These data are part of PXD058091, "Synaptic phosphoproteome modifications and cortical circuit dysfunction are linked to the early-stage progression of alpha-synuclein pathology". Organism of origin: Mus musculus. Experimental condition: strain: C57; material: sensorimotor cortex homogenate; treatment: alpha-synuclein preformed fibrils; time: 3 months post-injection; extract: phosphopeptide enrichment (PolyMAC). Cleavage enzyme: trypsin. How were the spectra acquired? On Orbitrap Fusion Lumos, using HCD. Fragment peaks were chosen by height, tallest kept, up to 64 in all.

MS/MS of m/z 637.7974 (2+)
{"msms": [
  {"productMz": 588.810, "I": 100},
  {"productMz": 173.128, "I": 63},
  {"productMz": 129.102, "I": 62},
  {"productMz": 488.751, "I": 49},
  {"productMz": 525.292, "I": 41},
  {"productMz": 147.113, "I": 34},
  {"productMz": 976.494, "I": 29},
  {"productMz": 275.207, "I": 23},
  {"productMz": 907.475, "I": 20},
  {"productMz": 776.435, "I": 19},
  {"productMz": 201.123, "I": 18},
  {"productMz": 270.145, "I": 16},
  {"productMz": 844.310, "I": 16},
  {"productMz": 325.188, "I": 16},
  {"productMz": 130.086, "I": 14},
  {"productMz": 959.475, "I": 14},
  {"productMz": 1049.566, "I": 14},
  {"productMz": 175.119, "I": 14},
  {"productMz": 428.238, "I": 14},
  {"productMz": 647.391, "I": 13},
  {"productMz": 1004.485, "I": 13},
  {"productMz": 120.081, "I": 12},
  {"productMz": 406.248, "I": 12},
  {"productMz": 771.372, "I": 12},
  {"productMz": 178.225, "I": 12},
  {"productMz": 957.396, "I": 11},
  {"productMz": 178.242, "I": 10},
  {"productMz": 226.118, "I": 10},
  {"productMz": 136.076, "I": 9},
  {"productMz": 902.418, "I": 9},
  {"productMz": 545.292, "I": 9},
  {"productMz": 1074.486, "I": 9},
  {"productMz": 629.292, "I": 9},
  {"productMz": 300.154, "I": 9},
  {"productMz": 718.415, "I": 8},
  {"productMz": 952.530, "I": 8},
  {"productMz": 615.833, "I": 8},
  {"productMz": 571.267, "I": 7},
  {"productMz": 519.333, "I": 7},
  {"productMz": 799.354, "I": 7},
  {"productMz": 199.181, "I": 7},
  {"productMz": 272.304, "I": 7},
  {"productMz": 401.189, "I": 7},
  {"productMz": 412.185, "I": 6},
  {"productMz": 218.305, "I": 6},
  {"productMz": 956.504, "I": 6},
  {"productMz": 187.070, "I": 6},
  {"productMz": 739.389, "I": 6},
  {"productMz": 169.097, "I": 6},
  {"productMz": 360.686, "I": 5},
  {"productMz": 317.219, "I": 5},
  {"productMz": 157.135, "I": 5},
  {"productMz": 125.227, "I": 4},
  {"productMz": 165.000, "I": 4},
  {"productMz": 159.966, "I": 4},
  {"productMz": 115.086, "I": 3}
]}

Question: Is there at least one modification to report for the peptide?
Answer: Yes, this peptide carries phosphorylation on S3.

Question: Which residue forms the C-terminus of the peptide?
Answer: Lysine, i.e. K.

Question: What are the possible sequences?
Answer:
* SIS[Phospho]MEQLMKK, probability 99%

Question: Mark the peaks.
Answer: {"147.113": "y1", "275.207": "y2", "406.248": "y3", "519.333": "y4", "647.391": "y5", "776.435": "y6", "907.475": "y7", "201.123": "b2", "129.102": "y1-H2O", "130.086": "y1-NH3", "976.494": "y8-H3PO4", "488.751": "y8-H3PO4 2+", "545.292": "y9-H3PO4 2+", "270.145": "b3-H3PO4", "401.189": "b4-H3PO4", "771.372": "b7-H3PO4", "902.418": "b8-H3PO4", "173.128": "a2", "588.810": "parent-H3PO4 2+"}

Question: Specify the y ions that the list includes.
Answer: y1, y2, y3, y4, y5, y6 and y7.

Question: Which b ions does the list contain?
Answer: b2.

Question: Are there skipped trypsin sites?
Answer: Number missed: 1, directly after K9.